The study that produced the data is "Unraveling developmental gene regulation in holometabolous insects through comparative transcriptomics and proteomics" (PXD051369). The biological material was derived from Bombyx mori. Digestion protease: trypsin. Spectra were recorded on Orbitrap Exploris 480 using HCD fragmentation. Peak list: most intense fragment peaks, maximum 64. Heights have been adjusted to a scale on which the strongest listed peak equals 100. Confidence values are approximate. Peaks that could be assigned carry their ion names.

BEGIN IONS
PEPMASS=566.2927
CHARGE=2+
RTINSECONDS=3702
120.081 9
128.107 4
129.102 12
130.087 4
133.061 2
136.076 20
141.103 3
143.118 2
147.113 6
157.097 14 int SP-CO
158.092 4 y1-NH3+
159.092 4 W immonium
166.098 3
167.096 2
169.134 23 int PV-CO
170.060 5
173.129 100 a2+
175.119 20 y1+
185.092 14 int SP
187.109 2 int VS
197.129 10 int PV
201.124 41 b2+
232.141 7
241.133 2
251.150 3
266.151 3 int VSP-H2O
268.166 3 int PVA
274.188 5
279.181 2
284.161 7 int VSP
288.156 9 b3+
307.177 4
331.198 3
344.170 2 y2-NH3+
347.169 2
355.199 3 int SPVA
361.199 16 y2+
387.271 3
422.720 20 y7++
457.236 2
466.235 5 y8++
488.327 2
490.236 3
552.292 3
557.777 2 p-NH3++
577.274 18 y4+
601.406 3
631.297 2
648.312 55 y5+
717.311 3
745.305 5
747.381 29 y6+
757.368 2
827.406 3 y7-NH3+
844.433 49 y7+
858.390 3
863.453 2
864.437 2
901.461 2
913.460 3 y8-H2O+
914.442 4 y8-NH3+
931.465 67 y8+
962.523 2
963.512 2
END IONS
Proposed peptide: TVSPVASEWR, very strong
PTMs: none
Chemical formula: C50H78N14O16
Mass error: -1.0 ppm
Bonds covered: 7 of 9
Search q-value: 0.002
Neutral mass: 1130.571 Da
Stretches of unproven order: T1-V2, S7-E8